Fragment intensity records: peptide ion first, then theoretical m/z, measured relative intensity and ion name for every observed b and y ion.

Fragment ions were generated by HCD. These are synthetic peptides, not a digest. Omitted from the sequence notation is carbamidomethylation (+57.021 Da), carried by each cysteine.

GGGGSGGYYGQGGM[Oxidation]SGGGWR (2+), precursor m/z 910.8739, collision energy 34
175.119 <766> [y1]
229.093 <73> [b4]
418.220 <116> [y3]
532.263 <264> [y5]
619.295 <390> [y6]
823.352 <232> [y8]
880.373 <541> [y9]
1008.432 <144> [y10]
1065.453 <999> [y11]
1228.516 <505> [y12]
1391.580 <147> [y13]
1505.623 <105> [y15]

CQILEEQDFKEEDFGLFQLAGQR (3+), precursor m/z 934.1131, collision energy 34
175.119 <271> [y1]
289.096 <999> [b2]
303.178 <45> [y2]
360.199 <202> [y3]
402.181 <441> [b3]
431.236 <281> [y4]
515.265 <59> [b4]
544.320 <248> [y5]
644.307 <52> [b5]
646.303 <46> [b10^2]
672.379 <278> [y6]
819.447 <392> [y7]
892.952 <109> [y15^2]
932.531 <135> [y8]
989.553 <345> [y9]
1136.621 <339> [y10]
1143.537 <71> [y19^2]
1200.079 <84> [y20^2]
1251.648 <194> [y11]
1256.621 <76> [y21^2]
1380.691 <240> [y12]
1509.733 <284> [y13]
1637.828 <104> [y14]

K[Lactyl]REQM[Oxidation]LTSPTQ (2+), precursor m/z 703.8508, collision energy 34
147.076 <674> [y1]
248.124 <470> [y2]
345.177 <999> [y3]
357.224 <59> [b2]
381.184 <172> [b5^2]
432.209 <248> [y4]
486.267 <44> [b3]
614.326 <102> [b4]
761.361 <143> [b5]
874.445 <235> [b6]
975.493 <363> [b7]
1062.525 <919> [b8]
1260.625 <154> [b10]

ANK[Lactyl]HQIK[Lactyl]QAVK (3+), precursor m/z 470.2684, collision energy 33
147.113 <999> [y1]
186.087 <241> [b2]
223.142 <11> [y4^2]
246.181 <431> [y2]
262.135 <78> [b4^2]
317.218 <487> [y3]
323.200 <53> [y5^2]
326.164 <54> [b5^2]
379.742 <22> [y6^2]
386.203 <215> [b3]
443.771 <8> [y7^2]
445.277 <466> [y4]
482.764 <150> [b7^2]
512.301 <655> [y8^2]
523.262 <245> [b4]
546.793 <129> [b8^2]
582.312 <37> [b9^2]
612.359 <441> [y9^2]
631.846 <15> [b10^2]
645.393 <986> [y5]
651.321 <367> [b5]
669.380 <356> [y10^2]
758.477 <499> [y6]
764.405 <402> [b6]
886.536 <585> [y7]
964.521 <113> [b7]
1023.595 <361> [y8]
1092.580 <149> [b8]
1163.617 <37> [b9]

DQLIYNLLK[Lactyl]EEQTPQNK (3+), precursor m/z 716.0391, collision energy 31
147.113 <97> [y1]
195.111 <6> [y3^2]
243.637 <20> [y4^2]
244.093 <999> [b2]
261.156 <189> [y2]
357.177 <614> [b3]
389.214 <42> [y3]
470.261 <196> [b4]
486.267 <810> [y4]
587.315 <277> [y5]
633.324 <50> [b5]
643.833 <1> [y10^2]
700.375 <7> [y11^2]
715.373 <398> [y6]
747.367 <50> [b6]
838.928 <9> [y13^2]
844.416 <174> [y7]
860.451 <128> [b7]
943.481 <1> [b15^2]
973.458 <318> [y8]
973.535 <45> [b8]
1173.575 <245> [y9]
1286.659 <72> [y10]
1302.694 <16> [b10]
1399.743 <13> [y11]
1676.849 <10> [y13]

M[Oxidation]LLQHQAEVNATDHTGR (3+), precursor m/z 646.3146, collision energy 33
175.119 <450> [y1]
232.140 <295> [y2]
235.627 <198> [y4^2]
261.127 <434> [b2]
333.188 <178> [y3]
343.664 <235> [y6^2]
374.211 <243> [b3]
379.183 <172> [y7^2]
384.197 <82> [b6^2]
419.716 <154> [b7^2]
436.204 <254> [y8^2]
470.247 <999> [y4]
484.237 <511> [b8^2]
485.739 <139> [y9^2]
585.274 <498> [y5]
626.311 <188> [b11^2]
639.328 <132> [b5]
686.322 <867> [y6]
718.337 <493> [y13^2]
757.359 <603> [y7]
767.387 <102> [b6]
782.367 <96> [y14^2]
838.424 <126> [b7]
838.909 <238> [y15^2]
871.402 <801> [y8]
895.451 <115> [y16^2]
967.467 <461> [b8]
970.470 <268> [y9]
1066.535 <179> [b9]
1099.513 <151> [y10]
1170.550 <265> [y11]
1298.608 <137> [y12]

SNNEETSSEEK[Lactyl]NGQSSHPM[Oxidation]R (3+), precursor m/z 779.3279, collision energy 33
175.119 <287> [y1]
202.082 <909> [b2]
419.207 <999> [y3]
445.168 <284> [b4]
730.330 <401> [y6]
831.363 <410> [y14^2]
915.410 <416> [y8]
946.408 <314> [y16^2]

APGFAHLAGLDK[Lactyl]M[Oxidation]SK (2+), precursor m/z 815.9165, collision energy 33
147.113 <289> [y1]
169.097 <358> [b2]
226.119 <403> [b3]
234.145 <533> [y2]
373.187 <646> [b4]
381.180 <389> [y3]
444.224 <273> [b5]
581.283 <999> [b6]
581.296 <999> [y4]
594.308 <200> [y10^2]
625.830 <73> [b12^2]
694.367 <774> [b7]
696.323 <132> [y5]
703.361 <86> [y12^2]
731.872 <94> [y13^2]
765.404 <414> [b8]
780.398 <280> [y14^2]
809.407 <57> [y6]
822.426 <156> [b9]
866.429 <385> [y7]
935.510 <230> [b10]
937.466 <981> [y8]
1050.537 <990> [b11]
1050.550 <990> [y9]
1187.609 <753> [y10]
1250.653 <280> [b12]
1258.646 <219> [y11]
1462.736 <115> [y13]